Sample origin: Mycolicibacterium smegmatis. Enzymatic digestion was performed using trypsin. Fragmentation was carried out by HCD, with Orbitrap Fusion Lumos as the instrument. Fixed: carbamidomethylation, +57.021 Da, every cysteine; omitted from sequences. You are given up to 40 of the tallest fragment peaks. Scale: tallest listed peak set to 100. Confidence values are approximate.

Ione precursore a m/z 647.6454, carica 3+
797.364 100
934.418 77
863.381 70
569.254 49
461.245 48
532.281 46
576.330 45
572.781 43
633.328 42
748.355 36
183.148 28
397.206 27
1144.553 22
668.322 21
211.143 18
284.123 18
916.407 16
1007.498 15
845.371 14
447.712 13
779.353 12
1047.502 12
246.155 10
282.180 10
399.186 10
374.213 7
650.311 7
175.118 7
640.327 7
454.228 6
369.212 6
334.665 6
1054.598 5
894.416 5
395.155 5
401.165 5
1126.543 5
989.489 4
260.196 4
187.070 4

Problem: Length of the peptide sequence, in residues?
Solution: 19 residues in total.

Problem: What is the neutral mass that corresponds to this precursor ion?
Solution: The m/z less the proton mass (1.00728), all multiplied by 3, is 1939.914 Da.

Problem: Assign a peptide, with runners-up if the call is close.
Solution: PADLGDVEPLADDTASQAR (prob. 99%)

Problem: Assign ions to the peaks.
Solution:
ion	m/z
b8	797.364
y9	934.418
y8	863.381
b6	569.254
y4	461.245
y5	532.281
y11++	572.781
y6	633.328
y7	748.355
int PL-CO	183.148
b4	397.206
y11	1144.553
b7	668.322
int PL	211.143
b3	284.123
y9-H2O	916.407
b10	1007.498
y8-H2O	845.371
b8-H2O	779.353
y10	1047.502
y2	246.155
int PLA	282.180
y3	374.213
b7-H2O	650.311
y1	175.118
a7	640.327
b5	454.228
a4	369.212
b9	894.416
int DLGD	401.165
y11-H2O	1126.543
b10-H2O	989.489
int AD	187.070